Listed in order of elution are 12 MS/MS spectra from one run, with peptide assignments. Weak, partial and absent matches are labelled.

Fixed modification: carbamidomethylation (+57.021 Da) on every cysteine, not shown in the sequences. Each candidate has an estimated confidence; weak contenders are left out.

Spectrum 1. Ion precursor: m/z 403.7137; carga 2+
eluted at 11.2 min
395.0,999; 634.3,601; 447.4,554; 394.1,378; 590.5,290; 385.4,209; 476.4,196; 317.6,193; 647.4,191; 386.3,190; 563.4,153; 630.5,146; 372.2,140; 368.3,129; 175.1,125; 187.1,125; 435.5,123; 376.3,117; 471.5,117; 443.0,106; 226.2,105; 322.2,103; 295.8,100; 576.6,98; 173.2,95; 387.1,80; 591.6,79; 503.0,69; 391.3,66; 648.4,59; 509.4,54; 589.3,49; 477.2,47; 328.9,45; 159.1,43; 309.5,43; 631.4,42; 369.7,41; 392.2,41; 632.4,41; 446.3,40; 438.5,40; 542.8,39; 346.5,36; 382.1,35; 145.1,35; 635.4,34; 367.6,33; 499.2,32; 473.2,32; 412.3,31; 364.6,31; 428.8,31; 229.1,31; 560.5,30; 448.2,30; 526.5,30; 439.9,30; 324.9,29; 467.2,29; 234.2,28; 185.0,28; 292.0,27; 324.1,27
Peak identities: 145.1 is a2; 173.2 is b2; 175.1 is y1; 226.2 is b3-H2O; 317.6 is y5 2+; 322.2 is y2; 368.3 is y6 2+; 372.2 is b4; 395.0 is precursor-H2O 2+; 563.4 is y4; 632.4 is b6; 634.3 is y5; 635.4 is y5 M+1
Putative peptide: ATAQLM(+15.99)R
P(correct): 95%
Modifications: oxidation on M6
Calculated monoisotopic mass: 805.4116 Da
Backbone bonds with an ion: 6 of 6
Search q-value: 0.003
Residues whose order the peaks leave open: none

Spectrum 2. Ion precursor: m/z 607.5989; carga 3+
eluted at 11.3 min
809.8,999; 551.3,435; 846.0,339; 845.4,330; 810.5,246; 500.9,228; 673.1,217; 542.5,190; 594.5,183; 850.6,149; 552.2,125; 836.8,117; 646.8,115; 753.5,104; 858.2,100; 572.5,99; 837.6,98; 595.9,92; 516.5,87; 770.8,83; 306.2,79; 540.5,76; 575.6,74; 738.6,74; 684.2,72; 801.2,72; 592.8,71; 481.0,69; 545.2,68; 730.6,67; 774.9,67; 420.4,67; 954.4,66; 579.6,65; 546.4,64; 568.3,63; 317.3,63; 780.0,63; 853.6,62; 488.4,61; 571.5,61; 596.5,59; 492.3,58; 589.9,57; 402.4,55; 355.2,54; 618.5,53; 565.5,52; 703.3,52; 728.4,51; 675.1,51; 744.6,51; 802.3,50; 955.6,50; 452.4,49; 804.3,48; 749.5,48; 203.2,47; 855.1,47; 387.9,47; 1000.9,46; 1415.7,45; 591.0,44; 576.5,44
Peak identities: none
Putative peptide: none found

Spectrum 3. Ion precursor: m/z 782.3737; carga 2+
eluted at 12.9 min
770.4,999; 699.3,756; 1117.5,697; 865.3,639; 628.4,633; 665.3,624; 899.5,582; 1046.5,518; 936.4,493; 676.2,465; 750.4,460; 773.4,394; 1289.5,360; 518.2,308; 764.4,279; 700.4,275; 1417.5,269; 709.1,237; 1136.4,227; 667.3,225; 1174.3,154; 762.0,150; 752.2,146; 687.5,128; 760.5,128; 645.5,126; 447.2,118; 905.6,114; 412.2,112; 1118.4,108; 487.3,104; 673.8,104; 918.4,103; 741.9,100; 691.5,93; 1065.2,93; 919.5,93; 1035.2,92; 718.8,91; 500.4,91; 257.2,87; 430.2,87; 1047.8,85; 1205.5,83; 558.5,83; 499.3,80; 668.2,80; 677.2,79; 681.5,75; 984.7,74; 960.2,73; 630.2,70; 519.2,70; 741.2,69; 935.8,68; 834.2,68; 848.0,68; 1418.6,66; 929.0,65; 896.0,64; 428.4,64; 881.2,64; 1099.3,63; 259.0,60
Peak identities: 428.4 is b4; 430.2 is y4-NH3; 447.2 is y4; 499.3 is b5; 518.2 is y5; 519.2 is y5 M+1; 628.4 is b6; 645.5 is b13 2+; 665.3 is y6; 667.3 is y13-H2O 2+; 676.2 is y13 2+; 699.3 is b7; 700.4 is b7 M+1; 770.4 is b8; 773.4 is precursor-H2O 2+; 865.3 is y8; 899.5 is b9; 936.4 is y9; 1046.5 is b10; 1117.5 is b11; 1136.4 is y11; 1289.5 is b13; 1417.5 is b14; 1418.6 is b14 M+1
Putative peptide: IVSKAEAAEM(+15.99)AGDQQ
P(correct): 99%
Modifications: oxidation on M10
Calculated monoisotopic mass: 1562.7246 Da
Backbone bonds with an ion: 11 of 14
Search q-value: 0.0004
Residues whose order the peaks leave open: I1-V2, S3-K4, G12-D13

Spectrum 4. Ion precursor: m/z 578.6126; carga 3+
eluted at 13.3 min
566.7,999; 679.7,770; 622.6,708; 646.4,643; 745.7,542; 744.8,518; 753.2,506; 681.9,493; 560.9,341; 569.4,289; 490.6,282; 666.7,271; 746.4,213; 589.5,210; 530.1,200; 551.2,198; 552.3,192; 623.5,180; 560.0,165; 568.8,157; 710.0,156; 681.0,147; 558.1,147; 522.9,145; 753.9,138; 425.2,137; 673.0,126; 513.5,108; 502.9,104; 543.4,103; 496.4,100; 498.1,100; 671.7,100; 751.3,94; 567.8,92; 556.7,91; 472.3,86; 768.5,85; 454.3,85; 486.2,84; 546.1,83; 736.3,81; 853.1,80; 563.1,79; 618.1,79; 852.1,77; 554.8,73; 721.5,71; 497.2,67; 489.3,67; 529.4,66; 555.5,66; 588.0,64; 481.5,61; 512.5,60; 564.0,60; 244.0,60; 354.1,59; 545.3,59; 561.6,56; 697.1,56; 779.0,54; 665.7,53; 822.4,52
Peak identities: none
Putative peptide: unknown

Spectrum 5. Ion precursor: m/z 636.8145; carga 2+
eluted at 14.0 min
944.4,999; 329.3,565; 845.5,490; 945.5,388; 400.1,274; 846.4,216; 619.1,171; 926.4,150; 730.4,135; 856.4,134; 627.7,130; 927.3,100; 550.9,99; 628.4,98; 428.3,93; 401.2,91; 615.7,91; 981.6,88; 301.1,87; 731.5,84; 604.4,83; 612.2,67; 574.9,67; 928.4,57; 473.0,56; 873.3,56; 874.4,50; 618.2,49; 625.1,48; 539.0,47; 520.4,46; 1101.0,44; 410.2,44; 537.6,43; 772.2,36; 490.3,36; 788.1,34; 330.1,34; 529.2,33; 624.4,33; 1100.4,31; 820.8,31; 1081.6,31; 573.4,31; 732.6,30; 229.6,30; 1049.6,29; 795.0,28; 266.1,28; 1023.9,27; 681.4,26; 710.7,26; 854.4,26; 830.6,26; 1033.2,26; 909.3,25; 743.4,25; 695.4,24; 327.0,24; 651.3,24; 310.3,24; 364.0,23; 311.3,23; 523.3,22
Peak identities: 329.3 is y3 or b4; 400.1 is y4; 401.2 is y4 M+1; 410.2 is b5-H2O; 428.3 is b5; 529.2 is y5; 550.9 is y11 2+; 627.7 is precursor-H2O 2+; 730.4 is y7; 731.5 is y7 M+1; 845.5 is y8; 846.4 is y8 M+1; 856.4 is b9-NH3; 926.4 is b10-H2O; 927.3 is b10-H2O M+1; 944.4 is y9; 945.5 is y9 M+1
Putative peptide: TAGVVDSNEAPGR
P(correct): 99%
Modifications: none
Calculated monoisotopic mass: 1271.6106 Da
Backbone bonds with an ion: 6 of 12
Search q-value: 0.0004
Residues whose order the peaks leave open: T1-A2, G3-V4, S7-N8, A10-R13

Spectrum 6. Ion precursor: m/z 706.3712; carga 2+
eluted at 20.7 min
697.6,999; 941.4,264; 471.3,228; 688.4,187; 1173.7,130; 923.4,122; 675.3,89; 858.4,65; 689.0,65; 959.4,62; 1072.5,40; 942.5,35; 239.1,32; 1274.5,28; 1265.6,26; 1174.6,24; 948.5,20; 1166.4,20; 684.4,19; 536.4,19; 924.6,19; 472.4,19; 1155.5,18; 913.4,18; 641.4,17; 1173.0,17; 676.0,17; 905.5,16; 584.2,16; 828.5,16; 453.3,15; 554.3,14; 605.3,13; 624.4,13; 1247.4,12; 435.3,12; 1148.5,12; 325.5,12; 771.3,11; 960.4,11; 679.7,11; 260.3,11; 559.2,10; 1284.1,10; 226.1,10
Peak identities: 239.1 is b2; 471.3 is y4; 472.4 is y4 M+1; 697.6 is precursor-H2O 2+; 858.4 is y8; 923.4 is b9-H2O; 924.6 is b9-H2O M+1; 941.4 is b9; 959.4 is y9; 960.4 is y9 M+1; 1072.5 is y10; 1166.4 is b11; 1173.7 is y11; 1174.6 is y11 M+1; 1265.6 is b12; 1274.5 is y12
Putative peptide: HTTLTGCGIPQVK
P(correct): 99%
Modifications: only the fixed ones
Calculated monoisotopic mass: 1410.7289 Da
Backbone bonds with an ion: 8 of 12
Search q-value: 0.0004
Residues whose order the peaks leave open: G6-I9, P10-Q11

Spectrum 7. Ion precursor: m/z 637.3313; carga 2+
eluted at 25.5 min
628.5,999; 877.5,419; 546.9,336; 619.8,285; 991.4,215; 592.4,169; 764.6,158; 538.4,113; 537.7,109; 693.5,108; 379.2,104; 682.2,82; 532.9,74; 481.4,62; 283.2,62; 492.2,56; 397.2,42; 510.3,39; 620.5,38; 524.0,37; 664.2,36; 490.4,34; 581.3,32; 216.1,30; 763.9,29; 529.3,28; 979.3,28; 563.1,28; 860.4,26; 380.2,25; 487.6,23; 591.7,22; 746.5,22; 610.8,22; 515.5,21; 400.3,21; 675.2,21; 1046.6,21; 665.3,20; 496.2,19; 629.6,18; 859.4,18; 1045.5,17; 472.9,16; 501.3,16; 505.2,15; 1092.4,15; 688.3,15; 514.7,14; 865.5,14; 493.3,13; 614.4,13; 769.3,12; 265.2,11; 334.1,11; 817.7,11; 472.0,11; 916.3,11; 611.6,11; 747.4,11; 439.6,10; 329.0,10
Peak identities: none
Putative peptide: no peptide assigned

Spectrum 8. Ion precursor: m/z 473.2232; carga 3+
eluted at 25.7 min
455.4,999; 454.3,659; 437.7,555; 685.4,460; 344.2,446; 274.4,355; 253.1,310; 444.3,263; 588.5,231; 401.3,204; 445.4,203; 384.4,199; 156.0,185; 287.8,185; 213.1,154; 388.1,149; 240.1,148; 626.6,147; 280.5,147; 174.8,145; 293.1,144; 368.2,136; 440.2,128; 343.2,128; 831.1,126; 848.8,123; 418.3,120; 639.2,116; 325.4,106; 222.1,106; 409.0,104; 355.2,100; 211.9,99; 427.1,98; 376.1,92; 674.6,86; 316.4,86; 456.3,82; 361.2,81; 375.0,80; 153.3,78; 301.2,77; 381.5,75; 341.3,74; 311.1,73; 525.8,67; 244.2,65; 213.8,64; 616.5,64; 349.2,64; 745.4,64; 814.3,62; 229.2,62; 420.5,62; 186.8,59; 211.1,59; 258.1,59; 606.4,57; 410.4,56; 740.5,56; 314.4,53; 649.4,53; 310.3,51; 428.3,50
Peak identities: none
Putative peptide: unknown

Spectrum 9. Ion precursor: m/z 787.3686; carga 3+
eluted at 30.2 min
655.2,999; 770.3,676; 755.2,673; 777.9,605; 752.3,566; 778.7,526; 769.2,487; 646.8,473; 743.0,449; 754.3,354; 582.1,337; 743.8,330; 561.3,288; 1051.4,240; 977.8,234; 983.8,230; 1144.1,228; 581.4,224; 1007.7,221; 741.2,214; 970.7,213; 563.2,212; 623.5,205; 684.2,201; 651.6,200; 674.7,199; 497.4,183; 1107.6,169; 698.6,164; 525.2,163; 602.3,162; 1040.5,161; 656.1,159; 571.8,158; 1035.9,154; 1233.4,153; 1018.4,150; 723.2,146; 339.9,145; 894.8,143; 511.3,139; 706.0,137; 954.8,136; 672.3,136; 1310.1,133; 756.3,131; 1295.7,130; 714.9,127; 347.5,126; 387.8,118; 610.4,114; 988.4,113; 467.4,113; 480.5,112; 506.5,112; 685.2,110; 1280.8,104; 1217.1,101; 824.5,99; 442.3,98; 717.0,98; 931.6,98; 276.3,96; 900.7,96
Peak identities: none
Putative peptide: not identified

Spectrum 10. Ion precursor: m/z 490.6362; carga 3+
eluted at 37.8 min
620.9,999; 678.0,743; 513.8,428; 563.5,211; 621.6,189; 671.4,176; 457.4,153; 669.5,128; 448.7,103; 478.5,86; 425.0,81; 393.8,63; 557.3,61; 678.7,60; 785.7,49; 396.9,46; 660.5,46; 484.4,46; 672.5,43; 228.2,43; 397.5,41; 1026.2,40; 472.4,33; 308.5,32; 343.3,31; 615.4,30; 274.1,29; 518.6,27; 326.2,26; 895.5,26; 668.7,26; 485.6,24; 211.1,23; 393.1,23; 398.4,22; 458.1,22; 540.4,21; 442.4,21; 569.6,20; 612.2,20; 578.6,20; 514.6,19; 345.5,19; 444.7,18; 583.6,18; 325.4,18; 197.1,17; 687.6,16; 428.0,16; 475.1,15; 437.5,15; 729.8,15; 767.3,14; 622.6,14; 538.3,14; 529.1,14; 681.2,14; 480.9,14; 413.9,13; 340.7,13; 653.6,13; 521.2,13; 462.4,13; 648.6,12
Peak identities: 457.4 is b9 2+ or y8 2+; 513.8 is y9-H2O 2+
Putative peptide: LKSPMAITARLIR
P(correct): 25%

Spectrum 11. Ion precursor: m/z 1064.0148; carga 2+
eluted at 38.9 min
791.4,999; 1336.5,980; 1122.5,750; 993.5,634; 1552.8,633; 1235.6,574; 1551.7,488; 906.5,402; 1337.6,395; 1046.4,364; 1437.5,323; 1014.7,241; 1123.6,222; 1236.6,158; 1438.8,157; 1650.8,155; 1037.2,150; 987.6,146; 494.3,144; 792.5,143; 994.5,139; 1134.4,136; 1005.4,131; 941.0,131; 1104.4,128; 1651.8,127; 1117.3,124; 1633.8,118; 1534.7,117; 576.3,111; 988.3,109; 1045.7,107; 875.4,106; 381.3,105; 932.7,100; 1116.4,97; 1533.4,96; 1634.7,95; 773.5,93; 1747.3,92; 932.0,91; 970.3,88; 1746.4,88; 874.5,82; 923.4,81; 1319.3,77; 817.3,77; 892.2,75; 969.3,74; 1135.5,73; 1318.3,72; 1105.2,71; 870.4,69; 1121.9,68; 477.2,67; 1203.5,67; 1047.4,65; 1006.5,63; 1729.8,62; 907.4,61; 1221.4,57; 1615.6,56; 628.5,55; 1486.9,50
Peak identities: 381.3 is y3; 494.3 is y4; 576.3 is b5; 791.4 is y7; 792.5 is y7 M+1; 874.5 is b8-H2O or y16-H2O 2+; 875.4 is b8-NH3; 892.2 is b8; 906.5 is y8; 907.4 is y8 M+1; 932.0 is y17-H2O 2+; 941.0 is y17 2+; 987.6 is b9-H2O; 988.3 is b9-NH3; 993.5 is y9; 994.5 is y9 M+1; 1005.4 is b9; 1006.5 is b9 M+1; 1014.7 is y18 2+; 1104.4 is y10-H2O; 1116.4 is b10-H2O; 1117.3 is b10-NH3; 1122.5 is y10; 1123.6 is y10 M+1; 1134.4 is b10; 1135.5 is b10 M+1; 1203.5 is b11-H2O; 1221.4 is b11; 1235.6 is y11; 1236.6 is y11 M+1; 1336.5 is y12 or b12; 1437.5 is y13; 1534.7 is y14-NH3; 1551.7 is y14; 1615.6 is b15-H2O; 1633.8 is b15 or y15-NH3; 1650.8 is y15; 1651.8 is y15 M+1; 1729.8 is b16-NH3
Putative peptide: VFDDVNTTLESDPAELSFK
P(correct): 99%
Modifications: none
Calculated monoisotopic mass: 2126.0055 Da
Backbone bonds with an ion: 12 of 18
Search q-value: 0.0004
Residues whose order the peaks leave open: P13-E15, S17-K19

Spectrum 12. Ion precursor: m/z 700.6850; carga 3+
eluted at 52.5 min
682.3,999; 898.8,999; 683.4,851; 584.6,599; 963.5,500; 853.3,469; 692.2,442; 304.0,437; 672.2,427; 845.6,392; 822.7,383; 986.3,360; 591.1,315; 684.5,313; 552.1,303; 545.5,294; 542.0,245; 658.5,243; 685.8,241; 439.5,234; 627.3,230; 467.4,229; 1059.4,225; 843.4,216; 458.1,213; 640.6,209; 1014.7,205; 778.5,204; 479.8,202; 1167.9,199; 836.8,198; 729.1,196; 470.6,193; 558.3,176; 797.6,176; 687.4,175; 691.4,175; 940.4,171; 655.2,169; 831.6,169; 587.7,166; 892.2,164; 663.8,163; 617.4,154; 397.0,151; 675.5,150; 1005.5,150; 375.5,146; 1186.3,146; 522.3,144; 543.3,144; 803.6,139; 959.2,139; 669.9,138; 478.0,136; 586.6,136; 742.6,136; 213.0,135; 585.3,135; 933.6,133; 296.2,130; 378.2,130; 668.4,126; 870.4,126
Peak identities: 304.0 is y2; 522.3 is y9 2+; 663.8 is y12 2+; 687.4 is y6; 742.6 is b14 2+; 778.5 is b15 2+; 898.8 is b17 2+; 963.5 is b18 2+; 986.3 is b9; 1186.3 is b11
Putative peptide: NVDMDAQLVAENIAAQLER
P(correct): 90%
Modifications: none
Calculated monoisotopic mass: 2099.0317 Da
Backbone bonds with an ion: 9 of 18
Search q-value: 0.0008
Residues whose order the peaks leave open: N1-Q7, L8-V9, N12-I13, Q16-L17

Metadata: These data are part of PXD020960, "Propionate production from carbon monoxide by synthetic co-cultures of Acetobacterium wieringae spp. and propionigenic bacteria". Organisms in this study: Acetobacterium wieringae and Anaerotignum neopropionicum DSM 3847. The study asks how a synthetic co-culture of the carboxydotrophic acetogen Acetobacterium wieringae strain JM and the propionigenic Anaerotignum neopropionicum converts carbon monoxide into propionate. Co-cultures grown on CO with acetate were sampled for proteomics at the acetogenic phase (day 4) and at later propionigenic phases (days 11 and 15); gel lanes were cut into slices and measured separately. Recorded for this sample: strain: Acetobacterium wieringae strain JM + Anaerotignum neopropionicum DSM 3847; material: cell pellet; treatment: carbon monoxide with 20 mM acetate; medium: basal medium with 1 mM formate, 0.1 g/L yeast extract, 20 mM acetate, CO/N2/CO2 (50:30:20) headspace; time: day 15; extract: SDS lysate, in-gel trypsin digest; fraction: gel slice 1. Enzyme used for proteolysis: trypsin. The peptide ions were fragmented by CID; the mass spectrometer was LTQ Orbitrap. MS2 resolution: low (0.5 m/z tolerance).